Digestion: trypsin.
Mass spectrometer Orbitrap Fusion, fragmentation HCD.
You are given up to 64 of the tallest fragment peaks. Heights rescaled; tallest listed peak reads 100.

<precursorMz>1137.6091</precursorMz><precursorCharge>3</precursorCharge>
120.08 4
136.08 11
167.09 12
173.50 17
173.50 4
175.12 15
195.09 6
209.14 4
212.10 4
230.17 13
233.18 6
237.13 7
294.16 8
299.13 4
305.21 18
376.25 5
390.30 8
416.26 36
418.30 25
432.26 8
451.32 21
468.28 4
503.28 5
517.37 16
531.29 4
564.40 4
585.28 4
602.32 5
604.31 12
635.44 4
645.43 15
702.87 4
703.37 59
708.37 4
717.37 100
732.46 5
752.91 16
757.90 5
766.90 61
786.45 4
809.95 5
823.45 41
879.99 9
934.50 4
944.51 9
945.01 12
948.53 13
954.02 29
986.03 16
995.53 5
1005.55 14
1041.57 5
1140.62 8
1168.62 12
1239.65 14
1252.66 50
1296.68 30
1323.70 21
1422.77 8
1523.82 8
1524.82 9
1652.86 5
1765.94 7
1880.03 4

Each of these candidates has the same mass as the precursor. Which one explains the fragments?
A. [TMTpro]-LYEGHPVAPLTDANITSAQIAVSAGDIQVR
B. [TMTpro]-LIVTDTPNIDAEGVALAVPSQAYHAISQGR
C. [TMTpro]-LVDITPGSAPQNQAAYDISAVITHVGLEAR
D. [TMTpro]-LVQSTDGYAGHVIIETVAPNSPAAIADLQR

Answer: D
The counts of b and y ions that match are 4 for A, 2 for B, 3 for C and 26 for D.

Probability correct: 99%
Labelled peaks: 136.08 = immonium Y; 167.09 = internal GH-28; 175.12 = y1; 195.09 = internal GH; 209.14 = internal HV-28; 212.10 = internal PN; 237.13 = internal HV; 294.16 = internal GHV; 299.13 = internal PNS; 305.21 = tag ion; 390.30 = a1; 416.26 = y3; 418.30 = b1; 517.37 = b2; 531.29 = y4; 602.32 = y5; 645.43 = b3; 703.37 = y14-17(2+); 708.37 = b11-18(2+); 717.37 = b11(2+); 732.46 = b4; 757.90 = b12-18(2+); 766.90 = b12(2+); 786.45 = y7; 823.45 = b13(2+); 879.99 = b14(2+); 944.51 = b15(2+); 945.01 = b15(2+)+i; 948.53 = b6; 986.03 = b16-18(2+); 1005.55 = b7; 1041.57 = y10; 1140.62 = a8; 1168.62 = b8; 1239.65 = b9; 1252.66 = y12; 1296.68 = b10; 1323.70 = y13; 1422.77 = y14; 1523.82 = y15; 1524.82 = y15+i; 1652.86 = y16; 1765.94 = y17